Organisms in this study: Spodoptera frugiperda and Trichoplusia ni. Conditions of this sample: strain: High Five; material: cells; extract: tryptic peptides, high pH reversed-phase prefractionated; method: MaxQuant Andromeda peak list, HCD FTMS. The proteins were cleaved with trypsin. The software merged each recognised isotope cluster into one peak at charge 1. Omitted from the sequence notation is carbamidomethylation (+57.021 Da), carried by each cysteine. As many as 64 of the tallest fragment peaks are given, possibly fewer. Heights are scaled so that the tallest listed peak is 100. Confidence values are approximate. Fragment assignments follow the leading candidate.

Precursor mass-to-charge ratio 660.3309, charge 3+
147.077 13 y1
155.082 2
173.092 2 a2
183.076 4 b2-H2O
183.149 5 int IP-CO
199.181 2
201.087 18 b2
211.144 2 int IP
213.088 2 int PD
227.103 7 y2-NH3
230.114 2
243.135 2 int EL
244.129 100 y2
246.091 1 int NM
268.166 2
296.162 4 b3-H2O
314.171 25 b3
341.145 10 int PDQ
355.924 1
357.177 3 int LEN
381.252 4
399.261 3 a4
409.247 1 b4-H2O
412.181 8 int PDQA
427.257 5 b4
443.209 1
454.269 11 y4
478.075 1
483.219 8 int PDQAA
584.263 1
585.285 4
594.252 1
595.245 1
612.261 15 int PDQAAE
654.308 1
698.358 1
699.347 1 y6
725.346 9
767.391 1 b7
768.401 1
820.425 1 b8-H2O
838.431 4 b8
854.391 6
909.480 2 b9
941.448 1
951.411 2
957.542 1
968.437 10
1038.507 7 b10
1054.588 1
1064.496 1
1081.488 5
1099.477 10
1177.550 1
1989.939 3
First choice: EALIPDQAAELENMPLPQ
Conf.: confident
Other contenders: none close
Calculated mass: 1977.9717 Da | Explained intensity: 78% | Bonds covered: 11 of 17 | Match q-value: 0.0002 | From protein: Large ribosomal subunit protein bL9m (LOC113504868, A0A7E5WQY6) | Location: 236-253 | Stretches of unproven order: E1-A2, P5-Q7, L11-E12, N13-M14, P15-L16